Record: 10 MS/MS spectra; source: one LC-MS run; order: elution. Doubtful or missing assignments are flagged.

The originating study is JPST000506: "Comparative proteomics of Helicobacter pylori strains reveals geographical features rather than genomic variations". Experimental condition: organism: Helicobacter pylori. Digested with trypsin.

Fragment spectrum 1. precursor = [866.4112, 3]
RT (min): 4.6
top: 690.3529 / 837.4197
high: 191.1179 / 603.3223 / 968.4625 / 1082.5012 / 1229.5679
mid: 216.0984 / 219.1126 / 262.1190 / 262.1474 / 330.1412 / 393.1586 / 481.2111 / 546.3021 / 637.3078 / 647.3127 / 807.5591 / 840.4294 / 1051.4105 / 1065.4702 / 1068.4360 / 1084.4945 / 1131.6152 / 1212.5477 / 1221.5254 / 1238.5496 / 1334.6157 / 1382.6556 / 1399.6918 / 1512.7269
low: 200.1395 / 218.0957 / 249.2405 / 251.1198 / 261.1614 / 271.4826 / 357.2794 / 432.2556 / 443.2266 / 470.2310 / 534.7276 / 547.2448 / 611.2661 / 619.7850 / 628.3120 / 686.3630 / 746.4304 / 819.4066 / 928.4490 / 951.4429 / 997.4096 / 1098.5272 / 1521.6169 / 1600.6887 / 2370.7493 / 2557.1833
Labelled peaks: 262.1474 (y2 +SR), 432.2556 (y4 +AV), 546.3021 (y5 +N), 603.3223 (y6 +G), 690.3529 (y7 +S), 837.4197 (y8 +F), 219.1126 (b2 +AF), 481.2111 (b4 +FD), 997.4096 (b9), 1068.4360 (b10 +A), 1238.5496 (b12 +LG), 819.4066 (y8-H2O), 1051.4105 (b10-NH3), 1221.5254 (b12-NH3), 1334.6157 (b13-NH3), 191.1179 (a2), 261.1614 (internal LF), 262.1190 (internal FN), 330.1412 (internal SGNA)
Candidate sequences:
1. AFFDSNSNNALGLFNM[Oxidation]FSGNAVSR at M+1, fairly confident, 85%
2. another sequence or form, doubtful, 15%
Protein: Protein translocase subunit SecY (secY, O25879)
Taxon: Helicobacter pylori

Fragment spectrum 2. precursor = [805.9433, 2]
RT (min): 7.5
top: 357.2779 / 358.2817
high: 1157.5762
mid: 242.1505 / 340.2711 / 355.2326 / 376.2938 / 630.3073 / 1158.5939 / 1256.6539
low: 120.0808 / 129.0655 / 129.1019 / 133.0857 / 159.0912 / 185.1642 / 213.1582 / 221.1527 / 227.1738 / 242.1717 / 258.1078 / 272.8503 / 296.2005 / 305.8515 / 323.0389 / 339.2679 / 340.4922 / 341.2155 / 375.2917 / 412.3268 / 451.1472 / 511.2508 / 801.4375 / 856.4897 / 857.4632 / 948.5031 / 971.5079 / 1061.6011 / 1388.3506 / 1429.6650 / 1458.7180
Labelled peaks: 630.3073 (y6), 856.4897 (y8 +LI), 971.5079 (y9 +D), 1157.5762 (y10 +W), 1256.6539 (y11 +V), 129.0655 (b2 +AG), 242.1505 (b3 +I), 355.2326 (b4 +L), 129.1019 (y1-H2O), 511.2508 (y5-H2O), 159.0912 (immonium W)
Candidate sequences:
1. AGILVWDLITEVN[Ammonia-loss]GK, leaning, 70%
2. another sequence or form, doubtful, 30%

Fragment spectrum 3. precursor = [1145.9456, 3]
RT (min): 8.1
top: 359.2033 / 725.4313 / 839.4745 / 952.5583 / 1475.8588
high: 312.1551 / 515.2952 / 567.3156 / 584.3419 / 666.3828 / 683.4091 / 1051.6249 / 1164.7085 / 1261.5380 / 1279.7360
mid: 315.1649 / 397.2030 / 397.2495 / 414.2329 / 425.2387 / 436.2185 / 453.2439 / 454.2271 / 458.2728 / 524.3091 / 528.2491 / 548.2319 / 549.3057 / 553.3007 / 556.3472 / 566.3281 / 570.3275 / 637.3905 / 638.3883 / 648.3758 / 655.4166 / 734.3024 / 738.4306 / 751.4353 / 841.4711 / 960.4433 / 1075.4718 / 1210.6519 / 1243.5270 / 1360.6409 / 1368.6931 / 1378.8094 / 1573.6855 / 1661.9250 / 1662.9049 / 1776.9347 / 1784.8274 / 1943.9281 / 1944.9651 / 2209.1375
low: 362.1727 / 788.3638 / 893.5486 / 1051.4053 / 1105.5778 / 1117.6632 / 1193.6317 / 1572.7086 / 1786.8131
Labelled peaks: 359.2033 (y3 +PSR), 458.2728 (y4 +V), 515.2952 (y5 +G), 725.4313 (y7 +PL), 839.4745 (y8 +N), 952.5583 (y9 +L), 1051.6249 (y10 +V), 1164.7085 (y11 +I), 1279.7360 (y12 +D), 1378.8094 (y13 +V), 1475.8588 (y14 +P), 738.4306 (y14 2+), 1661.9250 (y16 +GE), 1776.9347 (y17 +D), 584.3419 (b6), 683.4091 (b7 +V), 453.2439 (b5-H2O), 454.2271 (b5-NH3), 566.3281 (b6-H2O), 567.3156 (b6-NH3), 666.3828 (b7-NH3), 556.3472 (a6), 655.4166 (a7), 312.1551 (internal PVD), 315.1649 (internal SNI), 362.1727 (internal PYT), 414.2329 (internal IVSN), 425.2387 (internal PVDI), 524.3091 (internal PVDIV), 637.3905 (internal PVDIVL), 638.3883 (internal PVDIVL 13C)
Candidate sequences:
1. GIVSNIVPVADMPYTTDGEPVDIVLNPLGVPSR at M+1, fairly confident, 90%
Protein: Multifunctional fusion protein (rpoB, A0A387L9Q8)
Taxon: Helicobacter pylori

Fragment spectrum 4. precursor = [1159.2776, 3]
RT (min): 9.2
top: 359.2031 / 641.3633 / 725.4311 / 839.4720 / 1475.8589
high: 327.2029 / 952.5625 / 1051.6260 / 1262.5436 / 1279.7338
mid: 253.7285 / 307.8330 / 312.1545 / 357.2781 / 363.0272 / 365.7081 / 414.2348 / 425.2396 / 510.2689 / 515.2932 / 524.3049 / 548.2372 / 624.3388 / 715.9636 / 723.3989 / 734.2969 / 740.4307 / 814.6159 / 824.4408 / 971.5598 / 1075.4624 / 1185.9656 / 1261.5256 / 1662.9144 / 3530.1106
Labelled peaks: 359.2031 (y3 +PSR), 515.2932 (y5 +GV), 725.4311 (y7 +PL), 839.4720 (y8 +N), 952.5625 (y9 +L), 1051.6260 (y10 +V), 1279.7338 (y12 +DI), 327.2029 (b3 +[Carbamidomethyl]-GIV), 414.2348 (b4 +S), 641.3633 (b6 +NI), 740.4307 (b7 +V), 510.2689 (b5-H2O), 624.3388 (b6-NH3), 723.3989 (b7-NH3), 548.2372 (internal PYTAD)
Candidate sequences:
1. [Carbamidomethyl]-GIVSNIVPVADMPYTADGEPIDIVLNPLGVPSR, doubtful, 35%
2. another sequence or form, leaning, 65%

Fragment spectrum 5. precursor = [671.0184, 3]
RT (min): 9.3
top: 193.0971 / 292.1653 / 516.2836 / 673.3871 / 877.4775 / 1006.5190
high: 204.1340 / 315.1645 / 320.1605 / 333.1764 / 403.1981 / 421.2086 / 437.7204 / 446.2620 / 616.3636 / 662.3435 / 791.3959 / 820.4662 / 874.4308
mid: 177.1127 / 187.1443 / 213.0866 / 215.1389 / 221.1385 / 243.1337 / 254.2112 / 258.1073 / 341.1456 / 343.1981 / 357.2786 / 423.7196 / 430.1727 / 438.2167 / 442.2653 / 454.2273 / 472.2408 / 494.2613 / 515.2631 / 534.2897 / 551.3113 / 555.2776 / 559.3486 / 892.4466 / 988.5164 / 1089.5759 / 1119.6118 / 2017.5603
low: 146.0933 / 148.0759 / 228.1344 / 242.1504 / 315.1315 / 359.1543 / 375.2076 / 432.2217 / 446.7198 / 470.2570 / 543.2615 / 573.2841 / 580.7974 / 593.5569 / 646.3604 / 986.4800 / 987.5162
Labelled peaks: 204.1340 (y2 +GK), 333.1764 (y3 +E), 446.2620 (y4 +L), 559.3486 (y5 +I), 616.3636 (y6 +G), 673.3871 (y7 +G), 820.4662 (y8 +F), 877.4775 (y9 +G), 1006.5190 (y10 +E), 1119.6118 (y11 +L), 320.1605 (b2 +[Carbamidomethyl]-YV), 421.2086 (b3 +T), 534.2897 (b4 +L), 662.3435 (b5 +Q), 791.3959 (b6 +E), 892.4466 (b7 +T), 315.1645 (y3-H2O), 551.3113 (y11-H2O 2+), 403.1981 (b3-H2O), 516.2836 (b4-H2O), 874.4308 (b7-H2O), 987.5162 (b8-H2O), 988.5164 (b8-NH3), 193.0971 (a1), 292.1653 (a2), 187.1443 (internal TL-CO), 215.1389 (internal TL), 228.1344 (internal GGI), 242.1504 (internal LQ), 243.1337 (internal LE), 258.1073 (internal QE), 341.1456 (internal QET-H2O), 343.1981 (internal TLQ), 359.1543 (internal QET), 442.2653 (internal VTLQ), 472.2408 (internal TLQE)
Candidate sequences:
1. [Carbamidomethyl]-YVTLQETLEGFGGILEGK, leaning, 75%
2. another sequence or form, doubtful, 25%

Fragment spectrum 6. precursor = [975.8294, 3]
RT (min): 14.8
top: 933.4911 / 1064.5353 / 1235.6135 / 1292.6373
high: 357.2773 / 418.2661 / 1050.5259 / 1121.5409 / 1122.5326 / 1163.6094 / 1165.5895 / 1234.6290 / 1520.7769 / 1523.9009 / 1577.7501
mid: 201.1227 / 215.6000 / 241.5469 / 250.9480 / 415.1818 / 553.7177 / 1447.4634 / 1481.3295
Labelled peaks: 418.2661 (y4), 933.4911 (y9), 1064.5353 (y10 +M), 1163.6094 (y11 +V), 1292.6373 (y12 +E), 1577.7501 (y15 +GDI), 1234.6290 (y23 2+), 1122.5326 (b10), 1235.6135 (b11 +L), 1520.7769 (b14 +IGD), 201.1227 (y2-NH3), 415.1818 (internal N[Deamidated]DAL)
Candidate sequences:
1. KLDTLSYN[Deamidated]DALIGDIEVMDDTAISLAK, tentative, 40%
2. KLDTLSYNDALIGDIEVMDDTAISLAK at M+1, doubtful, 35%
3. another sequence or form, doubtful, 25%
Either deamidation, or the instrument picked a heavier isotope.

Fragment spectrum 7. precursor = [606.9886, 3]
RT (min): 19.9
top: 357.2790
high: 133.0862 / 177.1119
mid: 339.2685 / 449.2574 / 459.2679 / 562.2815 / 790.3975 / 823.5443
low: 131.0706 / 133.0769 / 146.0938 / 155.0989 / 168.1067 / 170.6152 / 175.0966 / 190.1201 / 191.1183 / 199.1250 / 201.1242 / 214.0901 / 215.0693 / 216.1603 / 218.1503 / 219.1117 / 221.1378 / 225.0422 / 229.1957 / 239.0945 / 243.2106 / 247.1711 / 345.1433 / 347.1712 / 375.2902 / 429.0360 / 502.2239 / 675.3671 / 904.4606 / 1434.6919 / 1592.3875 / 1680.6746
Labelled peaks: 218.1503 (y2 +AK), 562.2815 (y5 +TQD), 675.3671 (y6 +I), 790.3975 (y7 +D), 219.1117 (b2 +AF), 347.1712 (b3 +Q), 201.1242 (y2-NH3), 191.1183 (a2)
Candidate sequences:
1. AFQIIDDLLDITQDAK, fairly confident, 90%
Precursor error: +1.6 ppm

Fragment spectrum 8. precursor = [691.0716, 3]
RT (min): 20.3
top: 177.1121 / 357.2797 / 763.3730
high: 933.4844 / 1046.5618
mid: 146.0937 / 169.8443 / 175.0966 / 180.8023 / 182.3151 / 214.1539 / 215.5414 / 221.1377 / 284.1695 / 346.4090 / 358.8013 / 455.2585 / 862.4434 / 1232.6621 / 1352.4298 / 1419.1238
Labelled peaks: 284.1695 (y2 +HK), 763.3730 (y7), 862.4434 (y8 +V), 933.4844 (y9 +A), 1046.5618 (y10 +L), 1232.6621 (y12 +SV), 214.1539 (a2)
Candidate sequences:
1. QILTGVLLSVLAVSSAYAHK at M+1, fairly confident, 90%

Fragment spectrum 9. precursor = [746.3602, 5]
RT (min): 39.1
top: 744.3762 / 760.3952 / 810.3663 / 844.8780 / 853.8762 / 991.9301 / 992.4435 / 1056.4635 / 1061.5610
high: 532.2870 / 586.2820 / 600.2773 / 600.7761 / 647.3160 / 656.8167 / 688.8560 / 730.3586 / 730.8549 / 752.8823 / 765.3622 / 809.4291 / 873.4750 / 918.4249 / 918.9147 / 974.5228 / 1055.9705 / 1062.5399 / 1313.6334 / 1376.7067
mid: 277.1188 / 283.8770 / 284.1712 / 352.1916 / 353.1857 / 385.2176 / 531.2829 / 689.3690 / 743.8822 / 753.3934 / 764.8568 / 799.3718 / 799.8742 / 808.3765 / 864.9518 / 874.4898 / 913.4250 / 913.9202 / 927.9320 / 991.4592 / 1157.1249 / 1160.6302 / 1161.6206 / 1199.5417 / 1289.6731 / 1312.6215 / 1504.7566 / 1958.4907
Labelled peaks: 284.1712 (y2 +HK), 647.3160 (y5 +DFT), 760.3952 (y6 +L), 873.4750 (y7 +I), 974.5228 (y8 +T), 1061.5610 (y9 +S), 531.2829 (y9 2+), 1160.6302 (y10 +V), 1289.6731 (y11 +E), 1376.7067 (y12 +S), 688.8560 (y12 2+), 1504.7566 (y13 +Q), 752.8823 (y13 2+), 809.4291 (y14 2+ +I), 385.2176 (b3 +VRE), 532.2870 (b4 +F), 991.4592 (b8), 1199.5417 (b10 +AH), 600.2773 (b10 2+), 1312.6215 (b11 +I), 656.8167 (b11 2+), 730.3586 (b12 2+ +F), 810.3663 (b13 2+ +C[Carbamidomethyl]), 853.8762 (b14 2+ +S), 991.9301 (b16 2+ +FE), 1055.9705 (b17 2+ +Q), 743.8822 (y13-H2O 2+), 864.9518 (y15-NH3 2+), 744.3762 (b6-NH3), 844.8780 (b14-H2O 2+), 918.4249 (b15-H2O 2+), 918.9147 (b15-NH3 2+), 277.1188 (internal EF), 600.7761 (b10 2+ 13C), 730.8549 (b12 2+ 13C), 1056.4635 (b17 2+ 13C)
Candidate sequences:
1. VREFTQDDAHIFC[Carbamidomethyl]SFEQIQSEVSTILDFTHK, leaning, 75%
2. another sequence or form, doubtful, 25%

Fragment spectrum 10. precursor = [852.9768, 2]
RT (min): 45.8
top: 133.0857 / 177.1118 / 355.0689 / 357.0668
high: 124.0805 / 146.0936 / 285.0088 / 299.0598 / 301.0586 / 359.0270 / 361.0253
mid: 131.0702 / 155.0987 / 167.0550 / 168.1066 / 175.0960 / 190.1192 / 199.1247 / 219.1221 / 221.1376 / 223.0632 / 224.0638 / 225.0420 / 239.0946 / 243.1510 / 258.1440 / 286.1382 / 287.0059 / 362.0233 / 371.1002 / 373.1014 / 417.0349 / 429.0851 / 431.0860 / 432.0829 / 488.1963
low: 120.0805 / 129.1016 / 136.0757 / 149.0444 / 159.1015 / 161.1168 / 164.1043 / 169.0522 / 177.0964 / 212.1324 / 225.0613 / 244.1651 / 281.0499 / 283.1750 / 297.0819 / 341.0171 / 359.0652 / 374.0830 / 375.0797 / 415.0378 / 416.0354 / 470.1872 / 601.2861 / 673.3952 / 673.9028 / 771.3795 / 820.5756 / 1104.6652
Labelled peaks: -
Candidate sequences: unknown